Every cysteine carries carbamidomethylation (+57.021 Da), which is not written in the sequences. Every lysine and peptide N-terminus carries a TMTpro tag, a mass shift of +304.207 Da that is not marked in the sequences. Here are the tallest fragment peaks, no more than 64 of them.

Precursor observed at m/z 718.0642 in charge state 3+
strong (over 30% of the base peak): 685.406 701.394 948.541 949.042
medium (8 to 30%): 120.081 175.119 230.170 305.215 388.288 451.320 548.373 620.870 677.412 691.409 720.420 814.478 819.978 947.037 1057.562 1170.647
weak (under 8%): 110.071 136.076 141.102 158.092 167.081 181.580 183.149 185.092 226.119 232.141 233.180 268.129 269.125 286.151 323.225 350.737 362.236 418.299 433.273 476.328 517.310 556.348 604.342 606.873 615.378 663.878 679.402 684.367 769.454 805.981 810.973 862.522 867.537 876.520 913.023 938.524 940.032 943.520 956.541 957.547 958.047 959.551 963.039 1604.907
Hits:
- QLS(ph)LRLNELPSTLQR [near certain]
Chemical formula: C84[13C]7H160N25[15N]2O30P | Mass error: -1.4 ppm | Explained intensity: 50% | Cleavages seen: 11 of 14 | Source protein: Numb-like protein (NUMBL, Q9Y6R0) | Protein's organism: Homo sapiens | Observed mass: 2151.171 Da
Fragment matches:
* 158.092 = y(1)-NH3
* 167.081 = int. PS-H2O
* 175.119 = y(1)
* 185.092 = int. PS
* 286.151 = y(2)-NH3
* 305.215 = intact tag
* 433.273 = b(1)
* 517.310 = y(4)
* 556.348 = b(7)-H3PO4++
* 604.342 = y(5)
* 615.378 = b(3)-H3PO4
* 620.870 = b(8)-H3PO4++
* 663.878 = y(11)++
* 677.412 = b(9)-H3PO4++
* 684.367 = y(6)-NH3
* 685.406 = precursor-H3PO4+++
* 701.394 = y(6)
* 720.420 = y(12)++
* 769.454 = b(11)-H3PO4++
* 814.478 = y(7)
* 819.978 = b(12)-H3PO4++
* 876.520 = b(13)-H3PO4++
* 943.520 = y(8)
* 1057.562 = y(9)
* 1170.647 = y(10)

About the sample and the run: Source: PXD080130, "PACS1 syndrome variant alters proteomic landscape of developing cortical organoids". Origin (species): Homo sapiens. Sample details: material: cortical organoids. The proteins were cleaved with trypsin. Run on Orbitrap Fusion Lumos, fragmented with HCD.